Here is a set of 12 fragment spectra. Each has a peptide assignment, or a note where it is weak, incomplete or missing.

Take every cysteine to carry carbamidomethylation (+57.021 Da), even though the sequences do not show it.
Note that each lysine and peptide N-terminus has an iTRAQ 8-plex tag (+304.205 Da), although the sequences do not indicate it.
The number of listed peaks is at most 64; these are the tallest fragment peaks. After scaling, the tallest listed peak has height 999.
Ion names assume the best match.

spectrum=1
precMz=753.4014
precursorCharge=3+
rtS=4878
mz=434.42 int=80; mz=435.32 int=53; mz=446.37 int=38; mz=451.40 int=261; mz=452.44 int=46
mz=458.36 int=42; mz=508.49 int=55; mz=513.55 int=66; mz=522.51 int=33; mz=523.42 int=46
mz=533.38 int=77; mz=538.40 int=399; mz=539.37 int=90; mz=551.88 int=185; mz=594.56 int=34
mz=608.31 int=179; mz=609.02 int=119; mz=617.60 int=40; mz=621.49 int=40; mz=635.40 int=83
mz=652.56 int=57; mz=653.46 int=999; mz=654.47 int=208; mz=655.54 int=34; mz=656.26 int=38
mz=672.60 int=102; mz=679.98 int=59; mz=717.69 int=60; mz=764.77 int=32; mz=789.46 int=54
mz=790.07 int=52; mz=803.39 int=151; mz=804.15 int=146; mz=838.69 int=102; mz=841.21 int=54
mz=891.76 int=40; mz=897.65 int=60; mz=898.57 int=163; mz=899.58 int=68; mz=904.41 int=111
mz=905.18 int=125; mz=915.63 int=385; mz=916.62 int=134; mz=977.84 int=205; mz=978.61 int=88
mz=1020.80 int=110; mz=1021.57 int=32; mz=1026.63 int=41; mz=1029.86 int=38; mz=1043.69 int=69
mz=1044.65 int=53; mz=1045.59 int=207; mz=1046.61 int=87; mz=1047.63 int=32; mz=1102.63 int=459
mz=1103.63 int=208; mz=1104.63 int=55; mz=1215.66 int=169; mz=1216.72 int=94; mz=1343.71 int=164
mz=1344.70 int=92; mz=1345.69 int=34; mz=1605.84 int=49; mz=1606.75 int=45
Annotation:
451.40 y1 +K
538.40 y2 +S
653.46 y3 +D
915.63 y5 +YV
458.36 y5^2
1043.69 y6 +Q
522.51 y6^2
434.42 b1 +E
533.38 b2 +V
898.57 b4 +W(+31.99)F
1045.59 b5 +F
1102.63 b6 +G
551.88 b6^2
1215.66 b7 +L
608.31 b7^2
1343.71 b8 +Q
672.60 b8^2
1605.84 b10 +YV
803.39 b10^2
635.40 y3-H2O
897.65 y5-H2O
1026.63 y6-NH3
452.44 y1 iso1
539.37 y2 iso1
654.47 y3 iso1
899.58 b4 iso1
916.62 y5 iso1
1044.65 y6 iso1
1046.61 b5 iso1
1103.63 b6 iso1
1216.72 b7 iso1
1344.70 b8 iso1
1606.75 b10 iso1
Candidate: EVW(+31.99)FFGLQYVDSK - very likely, 85%
Theoretical neutral mass: 2257.1880 Da
Error: -2.5 ppm

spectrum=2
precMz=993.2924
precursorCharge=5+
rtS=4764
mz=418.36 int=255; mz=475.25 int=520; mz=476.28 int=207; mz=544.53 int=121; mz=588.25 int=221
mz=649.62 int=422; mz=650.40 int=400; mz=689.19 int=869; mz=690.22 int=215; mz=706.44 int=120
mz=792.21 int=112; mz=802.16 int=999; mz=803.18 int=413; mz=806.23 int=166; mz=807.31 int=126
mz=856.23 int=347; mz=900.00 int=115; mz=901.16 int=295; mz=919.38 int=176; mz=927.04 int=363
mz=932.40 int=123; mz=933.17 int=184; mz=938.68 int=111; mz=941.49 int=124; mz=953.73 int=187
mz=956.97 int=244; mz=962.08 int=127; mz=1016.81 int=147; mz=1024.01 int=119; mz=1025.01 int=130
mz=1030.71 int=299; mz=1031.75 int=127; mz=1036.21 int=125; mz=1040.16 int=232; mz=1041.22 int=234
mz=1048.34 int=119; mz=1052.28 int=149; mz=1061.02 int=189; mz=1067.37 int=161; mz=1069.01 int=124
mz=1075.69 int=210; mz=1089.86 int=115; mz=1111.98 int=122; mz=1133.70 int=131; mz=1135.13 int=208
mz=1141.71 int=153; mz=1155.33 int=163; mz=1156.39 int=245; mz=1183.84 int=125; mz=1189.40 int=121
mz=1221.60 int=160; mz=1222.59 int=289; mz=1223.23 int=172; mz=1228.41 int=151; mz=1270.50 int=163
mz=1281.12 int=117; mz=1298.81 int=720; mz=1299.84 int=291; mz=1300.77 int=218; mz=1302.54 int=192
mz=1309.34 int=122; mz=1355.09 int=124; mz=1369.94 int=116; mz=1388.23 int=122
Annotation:
475.25 y4
588.25 y5 +I
689.19 y6 +T
802.16 y7 +I
1298.81 y12
706.44 y13^2 +L
938.68 y23^3
418.36 b1 or y3
476.28 y4 iso1
690.22 y6 iso1
803.18 y7 iso1
1299.84 y12 iso1
Candidate: LCYVALDFEQEM(+31.99)ATAASSSSLEKSYELPDGQVITIGNER - long shot, 30%

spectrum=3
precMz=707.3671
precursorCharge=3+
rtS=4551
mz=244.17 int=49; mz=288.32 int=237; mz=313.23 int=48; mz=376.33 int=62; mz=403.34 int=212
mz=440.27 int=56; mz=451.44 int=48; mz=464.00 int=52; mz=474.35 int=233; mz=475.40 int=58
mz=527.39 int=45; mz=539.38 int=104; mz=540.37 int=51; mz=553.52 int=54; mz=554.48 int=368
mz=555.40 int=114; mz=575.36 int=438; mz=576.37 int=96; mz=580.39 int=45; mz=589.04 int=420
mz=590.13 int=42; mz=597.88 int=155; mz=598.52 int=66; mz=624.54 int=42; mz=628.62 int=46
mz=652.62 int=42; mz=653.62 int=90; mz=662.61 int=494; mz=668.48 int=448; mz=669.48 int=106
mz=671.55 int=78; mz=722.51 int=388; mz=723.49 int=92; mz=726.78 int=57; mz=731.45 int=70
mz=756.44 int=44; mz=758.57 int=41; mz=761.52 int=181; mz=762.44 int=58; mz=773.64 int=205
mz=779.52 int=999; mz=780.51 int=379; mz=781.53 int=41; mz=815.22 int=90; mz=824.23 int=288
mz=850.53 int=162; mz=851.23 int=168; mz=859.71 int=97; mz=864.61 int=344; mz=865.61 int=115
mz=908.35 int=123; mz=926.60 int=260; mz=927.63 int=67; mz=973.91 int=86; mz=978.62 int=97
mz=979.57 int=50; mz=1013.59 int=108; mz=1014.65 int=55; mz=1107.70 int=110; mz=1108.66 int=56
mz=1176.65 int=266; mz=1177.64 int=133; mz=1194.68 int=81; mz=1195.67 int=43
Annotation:
288.32 y2 +LR
403.34 y3 +D
474.35 y4 +A
575.36 y5 +T
722.51 y6 +F
779.52 y7 +G
926.60 y8 +F
464.00 y8^2
1013.59 y9 +S
376.33 b1 +A
539.38 b2 +Y
652.62 b3 +L
864.61 b5 +P(+15.99)V
978.62 b6 +N
1107.70 b7 +E
554.48 b7^2
1194.68 b8 +S
597.88 b8^2
671.55 b9^2 +F
773.64 b11^2 +GF
824.23 b12^2 +T
859.71 b13^2 +A
973.91 b15^2 +DL
761.52 y7-H2O
589.04 b8-H2O^2
662.61 b9-H2O^2
815.22 b12-H2O^2
850.53 b13-H2O^2
624.54 a3
475.40 y4 iso1
576.37 y5 iso1
723.49 y6 iso1
780.51 y7 iso1
865.61 b5 iso1
927.63 y8 iso1
979.57 b6 iso1
1014.65 y9 iso1
1108.66 b7 iso1
1195.67 b8 iso1
Candidate: AYLP(+15.99)VNESFGFTADLR - toss-up, 45%

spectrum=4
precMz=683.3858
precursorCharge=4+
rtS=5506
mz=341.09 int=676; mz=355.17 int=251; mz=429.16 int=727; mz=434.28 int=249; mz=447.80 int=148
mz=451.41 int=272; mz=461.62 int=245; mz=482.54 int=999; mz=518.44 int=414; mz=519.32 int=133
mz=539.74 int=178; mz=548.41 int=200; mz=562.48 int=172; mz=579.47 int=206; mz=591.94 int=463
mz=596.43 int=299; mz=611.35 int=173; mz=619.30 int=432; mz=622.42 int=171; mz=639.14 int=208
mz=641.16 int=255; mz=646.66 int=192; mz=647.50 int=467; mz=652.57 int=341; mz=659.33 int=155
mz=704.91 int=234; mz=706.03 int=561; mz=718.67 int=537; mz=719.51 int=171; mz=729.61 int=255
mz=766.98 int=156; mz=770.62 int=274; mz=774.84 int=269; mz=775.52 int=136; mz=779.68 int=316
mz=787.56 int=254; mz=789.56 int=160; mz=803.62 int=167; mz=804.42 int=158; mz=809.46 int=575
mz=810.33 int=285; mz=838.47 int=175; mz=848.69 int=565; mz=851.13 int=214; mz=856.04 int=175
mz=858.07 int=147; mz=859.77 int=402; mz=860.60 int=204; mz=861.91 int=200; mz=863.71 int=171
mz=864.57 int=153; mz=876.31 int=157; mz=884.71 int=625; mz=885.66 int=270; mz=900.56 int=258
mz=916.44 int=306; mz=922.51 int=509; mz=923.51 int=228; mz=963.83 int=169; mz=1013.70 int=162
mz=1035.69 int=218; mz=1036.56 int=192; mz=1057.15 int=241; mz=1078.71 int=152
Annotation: no assignments
Candidate: not identified

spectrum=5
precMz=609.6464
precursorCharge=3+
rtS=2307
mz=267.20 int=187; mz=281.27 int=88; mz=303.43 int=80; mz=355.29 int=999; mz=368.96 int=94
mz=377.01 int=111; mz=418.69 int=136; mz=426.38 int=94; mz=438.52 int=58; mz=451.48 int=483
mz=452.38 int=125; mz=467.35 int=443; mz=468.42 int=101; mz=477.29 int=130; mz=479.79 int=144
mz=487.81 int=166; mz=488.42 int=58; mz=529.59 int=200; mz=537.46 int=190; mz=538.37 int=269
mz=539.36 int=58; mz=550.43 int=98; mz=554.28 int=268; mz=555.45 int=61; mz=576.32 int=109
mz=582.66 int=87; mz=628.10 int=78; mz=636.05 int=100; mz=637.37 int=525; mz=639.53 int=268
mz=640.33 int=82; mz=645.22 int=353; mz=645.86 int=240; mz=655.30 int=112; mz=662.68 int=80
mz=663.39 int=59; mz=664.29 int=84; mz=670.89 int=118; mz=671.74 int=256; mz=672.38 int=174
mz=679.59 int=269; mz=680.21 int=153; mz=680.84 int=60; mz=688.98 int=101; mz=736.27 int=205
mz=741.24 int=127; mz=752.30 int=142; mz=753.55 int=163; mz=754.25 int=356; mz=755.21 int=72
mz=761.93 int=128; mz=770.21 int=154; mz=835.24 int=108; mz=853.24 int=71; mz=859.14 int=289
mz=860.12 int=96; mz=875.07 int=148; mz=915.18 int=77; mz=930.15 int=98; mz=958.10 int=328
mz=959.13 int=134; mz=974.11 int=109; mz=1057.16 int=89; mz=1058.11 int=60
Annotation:
451.48 y1 +K
538.37 y2 +S
639.53 y3 +T
754.25 y4 +D
487.81 b5^2
537.46 b6^2 +V
645.22 b8^2 +DT
688.98 b9^2 +S
452.38 y1 iso1
539.36 y2 iso1
640.33 y3 iso1
755.21 y4 iso1
Candidate: M(+31.99)YDEVVDTSK - very likely, 90%
Theoretical neutral mass: 1825.9229 Da
Error: -3.0 ppm

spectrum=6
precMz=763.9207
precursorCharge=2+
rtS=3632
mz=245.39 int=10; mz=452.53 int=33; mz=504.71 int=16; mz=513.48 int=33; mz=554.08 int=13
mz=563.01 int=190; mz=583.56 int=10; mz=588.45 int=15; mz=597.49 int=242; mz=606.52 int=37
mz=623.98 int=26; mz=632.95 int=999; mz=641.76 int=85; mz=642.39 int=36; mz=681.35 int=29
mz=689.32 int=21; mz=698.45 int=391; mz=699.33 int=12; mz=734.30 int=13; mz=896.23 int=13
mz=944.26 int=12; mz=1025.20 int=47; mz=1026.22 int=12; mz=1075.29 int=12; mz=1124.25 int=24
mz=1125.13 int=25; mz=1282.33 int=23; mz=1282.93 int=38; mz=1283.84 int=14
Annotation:
681.35 b3 +FTQ
896.23 b6 +AGS
1025.20 b7 +E
1124.25 b8 +V
1282.33 b10 +SA
1026.22 b7 iso1
Candidate: FTQAGSEVSALL - very likely, 90%
Theoretical neutral mass: 1525.8295 Da
Error: -1.7 ppm
Specificity: one end was not made by the enzyme

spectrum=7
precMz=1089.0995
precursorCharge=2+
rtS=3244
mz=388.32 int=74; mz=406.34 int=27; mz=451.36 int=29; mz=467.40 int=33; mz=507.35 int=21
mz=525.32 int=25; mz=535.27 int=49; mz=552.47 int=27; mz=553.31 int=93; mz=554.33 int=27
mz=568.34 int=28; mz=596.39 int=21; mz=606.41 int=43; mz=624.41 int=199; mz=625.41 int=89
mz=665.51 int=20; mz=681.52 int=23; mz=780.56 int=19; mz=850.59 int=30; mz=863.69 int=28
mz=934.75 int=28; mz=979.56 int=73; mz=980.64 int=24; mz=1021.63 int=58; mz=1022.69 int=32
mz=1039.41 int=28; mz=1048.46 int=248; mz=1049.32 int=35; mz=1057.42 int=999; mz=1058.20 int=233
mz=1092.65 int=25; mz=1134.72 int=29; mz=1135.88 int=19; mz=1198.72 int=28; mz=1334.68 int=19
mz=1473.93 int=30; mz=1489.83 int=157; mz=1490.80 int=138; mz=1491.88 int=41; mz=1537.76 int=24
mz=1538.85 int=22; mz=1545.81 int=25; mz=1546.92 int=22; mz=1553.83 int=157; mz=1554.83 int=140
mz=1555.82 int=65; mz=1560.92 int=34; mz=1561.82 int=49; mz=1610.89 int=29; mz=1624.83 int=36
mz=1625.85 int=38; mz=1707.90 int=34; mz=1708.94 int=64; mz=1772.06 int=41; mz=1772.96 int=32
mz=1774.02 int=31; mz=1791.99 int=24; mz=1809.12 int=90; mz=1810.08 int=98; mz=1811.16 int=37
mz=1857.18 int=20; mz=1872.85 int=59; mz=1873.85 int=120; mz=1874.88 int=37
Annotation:
451.36 y1 +K
552.47 y2 +T
665.51 y3 +L
1198.72 y8
1553.83 y11 +PEE
1624.83 y12 +A
1772.06 y13 +F
406.34 b1 +T
553.31 b2 +F
624.41 b3 +A
850.59 b5 +PE
979.56 b6 +E
1092.65 b7 +I
1625.85 b12
606.41 b3-H2O
1708.94 b13-H2O
525.32 a2
596.39 a3
554.33 b2 iso1
625.41 b3 iso1
1554.83 y11 iso1
1772.96 y13 iso1
Candidate: TFAPEEISAM(+31.99)VLTK - very likely, 90%
Theoretical neutral mass: 2176.1911 Da
Error: -3.0 ppm

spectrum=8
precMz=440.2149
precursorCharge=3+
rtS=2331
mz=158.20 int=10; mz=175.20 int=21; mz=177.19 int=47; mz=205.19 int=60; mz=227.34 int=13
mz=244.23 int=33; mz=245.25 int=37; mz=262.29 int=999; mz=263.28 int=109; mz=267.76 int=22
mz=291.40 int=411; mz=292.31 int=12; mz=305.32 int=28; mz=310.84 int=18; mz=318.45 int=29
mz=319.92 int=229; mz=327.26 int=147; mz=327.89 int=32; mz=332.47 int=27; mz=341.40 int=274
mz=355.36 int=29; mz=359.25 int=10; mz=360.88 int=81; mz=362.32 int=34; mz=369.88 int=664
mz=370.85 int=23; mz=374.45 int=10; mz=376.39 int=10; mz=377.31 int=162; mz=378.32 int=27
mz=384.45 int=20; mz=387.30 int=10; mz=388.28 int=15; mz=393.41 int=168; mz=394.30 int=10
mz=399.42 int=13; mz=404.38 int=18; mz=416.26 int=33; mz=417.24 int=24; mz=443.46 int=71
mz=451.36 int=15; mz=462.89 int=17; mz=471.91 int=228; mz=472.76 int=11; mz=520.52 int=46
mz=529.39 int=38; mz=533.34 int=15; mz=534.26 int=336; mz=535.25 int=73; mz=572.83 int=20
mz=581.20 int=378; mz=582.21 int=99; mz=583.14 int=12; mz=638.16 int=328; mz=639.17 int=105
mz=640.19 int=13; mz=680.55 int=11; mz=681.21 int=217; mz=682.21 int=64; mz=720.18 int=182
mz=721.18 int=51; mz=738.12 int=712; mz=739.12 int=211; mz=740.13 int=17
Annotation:
175.20 y1 +R
262.29 y2 +S
377.31 y3 +D
581.20 y5 +FG
291.40 y5^2
638.16 y6 +G
319.92 y6^2
393.41 y7^2 +F
362.32 b1 +G
534.26 b3 +GN(+0.98)
681.21 b4 +F
341.40 b4^2
738.12 b5 +G
369.88 b5^2
471.91 b7^2 +FG
529.39 b8^2 +D
360.88 b5-H2O^2
378.32 y3 iso1
535.25 b3 iso1
582.21 y5 iso1
639.17 y6 iso1
682.21 b4 iso1
739.12 b5 iso1
Candidate: GGN(+0.98)FGFGDSR - very likely, 95%
Theoretical neutral mass: 1317.6256 Da
Error: -2.1 ppm

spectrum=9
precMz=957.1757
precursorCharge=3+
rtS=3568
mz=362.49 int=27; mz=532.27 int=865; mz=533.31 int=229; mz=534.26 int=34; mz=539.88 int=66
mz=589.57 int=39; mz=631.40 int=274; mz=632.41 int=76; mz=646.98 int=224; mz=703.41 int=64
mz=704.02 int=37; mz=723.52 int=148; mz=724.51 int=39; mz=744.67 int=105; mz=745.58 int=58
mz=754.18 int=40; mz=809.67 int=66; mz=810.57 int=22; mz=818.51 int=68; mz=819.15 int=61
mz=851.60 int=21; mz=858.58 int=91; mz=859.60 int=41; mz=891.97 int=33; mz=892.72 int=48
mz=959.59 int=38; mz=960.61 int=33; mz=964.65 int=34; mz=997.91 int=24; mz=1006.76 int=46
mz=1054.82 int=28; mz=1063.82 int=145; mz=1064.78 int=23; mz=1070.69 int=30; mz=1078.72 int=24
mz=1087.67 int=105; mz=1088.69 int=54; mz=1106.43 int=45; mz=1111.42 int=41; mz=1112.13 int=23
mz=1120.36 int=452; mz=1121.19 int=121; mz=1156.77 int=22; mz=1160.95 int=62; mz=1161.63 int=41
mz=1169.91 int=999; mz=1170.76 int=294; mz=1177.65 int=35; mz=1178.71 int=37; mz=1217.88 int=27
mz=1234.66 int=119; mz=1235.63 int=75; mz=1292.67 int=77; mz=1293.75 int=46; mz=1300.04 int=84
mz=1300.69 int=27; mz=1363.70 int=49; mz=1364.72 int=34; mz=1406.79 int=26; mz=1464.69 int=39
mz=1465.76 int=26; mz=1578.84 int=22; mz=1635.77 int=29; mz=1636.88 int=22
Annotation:
532.27 y4
631.40 y5 +V
744.67 y6 +L
858.58 y7 +N
959.59 y8 +T
1087.67 y9 +Q
1234.66 y10 +F
1363.70 y11 +E
1464.69 y12 +T
723.52 b3 +RFD
362.49 b3^2
851.60 b5 +GA
964.65 b6 +L
1078.72 b7 +N
539.88 b7^2
1177.65 b8 +V
589.57 b8^2
1292.67 b9 +D
646.98 b9^2
703.41 b10^2 +L
754.18 b11^2 +T
818.51 b12^2 +E
891.97 b13^2 +F
1006.76 b15^2 +QT
1063.82 b16^2 +N
1120.36 b17^2 +L
1169.91 b18^2 +V
1300.04 b20^2 +PY
1070.69 y9-NH3
533.31 y4 iso1
632.41 y5 iso1
724.51 b3 iso1
745.58 y6 iso1
859.60 y7 iso1
1088.69 y9 iso1
1235.63 y10 iso1
1293.75 b9 iso1
1364.72 y11 iso1
1465.76 y12 iso1
Candidate: RFDGALNVDLTEFQTNLVPYPR - near certain, 99%
Theoretical neutral mass: 2868.5077 Da
Error: -0.8 ppm
Specificity: one end was not made by the enzyme

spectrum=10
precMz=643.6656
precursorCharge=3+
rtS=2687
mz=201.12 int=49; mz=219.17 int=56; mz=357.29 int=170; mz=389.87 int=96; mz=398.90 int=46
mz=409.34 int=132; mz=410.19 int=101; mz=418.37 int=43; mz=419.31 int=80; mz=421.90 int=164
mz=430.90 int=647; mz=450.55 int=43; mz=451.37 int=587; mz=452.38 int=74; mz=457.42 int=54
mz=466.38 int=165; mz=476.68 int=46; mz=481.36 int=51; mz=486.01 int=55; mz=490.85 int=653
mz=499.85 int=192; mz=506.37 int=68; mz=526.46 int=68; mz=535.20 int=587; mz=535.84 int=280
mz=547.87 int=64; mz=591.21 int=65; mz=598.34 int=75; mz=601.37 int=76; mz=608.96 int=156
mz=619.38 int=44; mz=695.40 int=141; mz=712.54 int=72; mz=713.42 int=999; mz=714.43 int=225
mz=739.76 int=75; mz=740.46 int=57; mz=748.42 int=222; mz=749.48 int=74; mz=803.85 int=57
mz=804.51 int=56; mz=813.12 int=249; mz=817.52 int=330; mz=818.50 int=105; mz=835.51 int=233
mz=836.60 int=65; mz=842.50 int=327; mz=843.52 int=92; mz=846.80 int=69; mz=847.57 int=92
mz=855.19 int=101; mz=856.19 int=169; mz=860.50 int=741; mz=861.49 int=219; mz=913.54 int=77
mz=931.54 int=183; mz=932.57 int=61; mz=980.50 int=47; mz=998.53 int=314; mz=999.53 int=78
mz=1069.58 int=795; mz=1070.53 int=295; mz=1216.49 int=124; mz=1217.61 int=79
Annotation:
451.37 y1 +K
598.34 y2 +M(+15.99)
713.42 y3 +N(+0.98)
357.29 y3^2
860.50 y4 +F
430.90 y4^2
931.54 y5 +A
466.38 y5^2
547.87 y6^2 +Y
712.54 y9^2 +LES
419.31 b1 +N
506.37 b2 +S
619.38 b3 +L
748.42 b4 +E
835.51 b5 +S
418.37 b5^2
998.53 b6 +Y
499.85 b6^2
1069.58 b7 +A
535.20 b7^2
608.96 b8^2 +F
695.40 y3-H2O
842.50 y4-H2O
601.37 b3-H2O
817.52 b5-H2O
409.34 b5-H2O^2
980.50 b6-H2O
490.85 b6-H2O^2
526.46 b7-H2O^2
452.38 y1 iso1
714.43 y3 iso1
749.48 b4 iso1
818.50 b5-H2O iso1
836.60 b5 iso1
843.52 y4-H2O iso1
861.49 y4 iso1
932.57 y5 iso1
999.53 b6 iso1
1070.53 b7 iso1
Candidate: NSLESYAFN(+0.98)M(+15.99)K - near certain, 99%
Theoretical neutral mass: 1927.9811 Da
Error: -3.2 ppm

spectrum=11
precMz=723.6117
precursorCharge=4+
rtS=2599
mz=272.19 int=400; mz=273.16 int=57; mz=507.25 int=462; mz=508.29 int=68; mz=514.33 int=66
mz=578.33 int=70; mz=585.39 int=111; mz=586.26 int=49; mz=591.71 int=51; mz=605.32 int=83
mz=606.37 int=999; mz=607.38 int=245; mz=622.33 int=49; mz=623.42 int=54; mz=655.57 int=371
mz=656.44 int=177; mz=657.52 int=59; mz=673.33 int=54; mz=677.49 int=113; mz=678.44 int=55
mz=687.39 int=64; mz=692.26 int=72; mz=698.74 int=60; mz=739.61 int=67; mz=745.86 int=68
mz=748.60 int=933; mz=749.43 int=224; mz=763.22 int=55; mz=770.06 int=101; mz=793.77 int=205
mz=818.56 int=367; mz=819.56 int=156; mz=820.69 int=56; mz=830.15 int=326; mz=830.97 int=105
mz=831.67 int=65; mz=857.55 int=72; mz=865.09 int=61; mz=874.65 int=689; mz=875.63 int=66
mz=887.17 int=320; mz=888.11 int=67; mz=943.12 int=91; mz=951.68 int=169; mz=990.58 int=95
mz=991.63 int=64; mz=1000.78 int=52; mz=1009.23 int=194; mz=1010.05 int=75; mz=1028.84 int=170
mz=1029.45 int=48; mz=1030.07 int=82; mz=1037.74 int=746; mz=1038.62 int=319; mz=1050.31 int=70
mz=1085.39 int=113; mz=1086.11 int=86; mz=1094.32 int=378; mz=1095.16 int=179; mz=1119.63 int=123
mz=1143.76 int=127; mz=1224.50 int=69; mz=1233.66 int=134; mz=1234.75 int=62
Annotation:
272.19 y2 +PR
514.33 y4 +LE
585.39 y5 +A
656.44 y6 +A
655.57 y12^2
748.60 y14^2 +GE
830.15 y15^2 +Y
887.17 y16^2 +N
951.68 y17^2 +E
1009.23 y18^2 +D
1037.74 y19^2 +G
1094.32 y20^2 +I
1143.76 y21^2 +V
507.25 b1 +W(+15.99)
606.37 b2 +V
818.56 b4 +VI
990.58 b6 +GD
1119.63 b7 +E
1233.66 b8 +N
1050.31 b16^2
770.06 b18^3 +HA
793.77 b19^3 +A
687.39 b3-H2O
857.55 b5-H2O
578.33 a2
677.49 a3
508.29 b1 iso1
586.26 y5 iso1
607.38 b2 iso1
657.52 y6 iso1
819.56 b4 iso1
991.63 b6 iso1
1234.75 b8 iso1
Candidate: W(+15.99)VVIGDENYGEGSSREHAALEPR - very likely, 90%
Theoretical neutral mass: 2890.4153 Da
Error: +0.8 ppm

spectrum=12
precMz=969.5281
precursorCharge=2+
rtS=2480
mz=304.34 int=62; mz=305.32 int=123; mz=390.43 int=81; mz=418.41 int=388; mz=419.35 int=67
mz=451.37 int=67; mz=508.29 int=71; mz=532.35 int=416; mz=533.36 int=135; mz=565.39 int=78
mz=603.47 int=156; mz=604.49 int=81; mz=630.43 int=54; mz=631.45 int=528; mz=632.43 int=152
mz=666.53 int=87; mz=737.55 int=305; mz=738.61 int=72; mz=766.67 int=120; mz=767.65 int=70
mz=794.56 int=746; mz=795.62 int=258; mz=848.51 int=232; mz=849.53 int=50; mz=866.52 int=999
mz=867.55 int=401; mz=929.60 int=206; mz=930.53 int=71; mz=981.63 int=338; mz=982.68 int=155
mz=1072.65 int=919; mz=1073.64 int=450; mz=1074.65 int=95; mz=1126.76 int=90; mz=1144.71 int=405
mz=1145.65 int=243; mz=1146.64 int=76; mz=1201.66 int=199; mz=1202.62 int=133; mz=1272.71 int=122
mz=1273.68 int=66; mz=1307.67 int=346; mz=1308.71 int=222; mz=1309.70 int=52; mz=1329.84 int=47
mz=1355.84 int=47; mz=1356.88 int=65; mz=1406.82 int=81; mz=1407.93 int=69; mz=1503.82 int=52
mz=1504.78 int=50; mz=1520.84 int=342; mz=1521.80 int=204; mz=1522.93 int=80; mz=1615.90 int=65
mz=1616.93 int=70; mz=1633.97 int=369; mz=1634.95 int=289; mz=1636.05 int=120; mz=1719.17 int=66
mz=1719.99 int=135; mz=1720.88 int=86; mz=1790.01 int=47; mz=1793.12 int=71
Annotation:
451.37 y1 +K
508.29 y2 +G
565.39 y3 +G
666.53 y4 +T
737.55 y5 +A
866.52 y6 +E
981.63 y7 +N(+0.98)
1144.71 y8 +Y
1307.67 y9 +Y
1406.82 y10 +V
1520.84 y11 +N
418.41 b1 +I
532.35 b2 +N
631.45 b3 +V
794.56 b4 +Y
1072.65 b6 +YN(+0.98)
1201.66 b7 +E
1272.71 b8 +A
848.51 y6-H2O
1503.82 y11-NH3
1355.84 b9-H2O
1356.88 b9-NH3
390.43 a1
603.47 a3
766.67 a4
929.60 a5
419.35 b1 iso1
533.36 b2 iso1
632.43 b3 iso1
738.61 y5 iso1
795.62 b4 iso1
867.55 y6 iso1
982.68 y7 iso1
1073.64 b6 iso1
1145.65 y8 iso1
1202.62 b7 iso1
1273.68 b8 iso1
1308.71 y9 iso1
1407.93 y10 iso1
1504.78 y11-NH3 iso1
1521.80 y11 iso1
Candidate: INVYYN(+0.98)EATGGK - near certain, 99%
Theoretical neutral mass: 1937.0356 Da
Error: +3.1 ppm

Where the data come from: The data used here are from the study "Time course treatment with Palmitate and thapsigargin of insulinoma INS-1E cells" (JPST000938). Derived from Rattus rattus. Digestion was done with trypsin. MS/MS on LTQ Orbitrap Velos, fragmentation by CID. Low-resolution MS/MS; allow 0.5 m/z on fragment masses.